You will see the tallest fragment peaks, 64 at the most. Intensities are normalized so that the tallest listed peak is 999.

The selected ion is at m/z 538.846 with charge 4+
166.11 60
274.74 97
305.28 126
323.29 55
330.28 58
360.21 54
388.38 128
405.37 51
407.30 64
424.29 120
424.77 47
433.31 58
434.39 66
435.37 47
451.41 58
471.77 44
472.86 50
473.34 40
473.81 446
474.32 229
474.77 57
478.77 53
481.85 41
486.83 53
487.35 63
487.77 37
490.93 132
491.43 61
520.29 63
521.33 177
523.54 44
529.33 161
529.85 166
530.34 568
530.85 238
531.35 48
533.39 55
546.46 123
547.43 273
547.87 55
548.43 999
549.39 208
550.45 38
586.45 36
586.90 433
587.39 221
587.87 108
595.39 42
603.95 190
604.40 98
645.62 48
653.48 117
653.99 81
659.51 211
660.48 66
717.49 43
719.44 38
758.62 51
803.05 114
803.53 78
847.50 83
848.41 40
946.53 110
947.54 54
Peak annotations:
451.41  y1
548.43  y2
274.74  y2++
490.93  y3++
547.43  y4++
603.95  y5++
653.48  y6++
717.49  y7++
533.39  b2
719.44  b3
847.50  b4
424.29  b4++
946.53  b5
473.81  b5++
586.90  b7++
803.05  b8++
433.31  y1-H2O
521.33  b6-H2O++
530.34  b6++ or y2-H2O
549.39  y2 13C
848.41  b4 13C
947.54  b5 13C
Proposed sequence: (itraq8)-EVWQVILK(itraq8)PK(itraq8)
Match confidence: secure
Elemental formula: C81[13C]21H170N23[15N]3O23 | Share of listed intensity explained: 56% | Cleavages seen: 8 of 9 | Protein: Insulin receptor substrate 1 (Irs1, P35569) | Taxon: Mus musculus | Measured neutral mass: 2151.355 Da

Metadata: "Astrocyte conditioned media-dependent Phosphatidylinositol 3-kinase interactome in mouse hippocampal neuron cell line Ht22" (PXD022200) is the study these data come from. The origin of the sample is Mus musculus. Recorded for this sample: strain: Ht22; material: cells; extract: PI3K p85 immunoprecipitate; mixed channels: astrocyte conditioned media x3, cell-free media x3, blocking-peptide negative control. The protease here was trypsin. Note that the data were acquired on Orbitrap Fusion with CID fragmentation. Fragment tolerance: 0.5 m/z.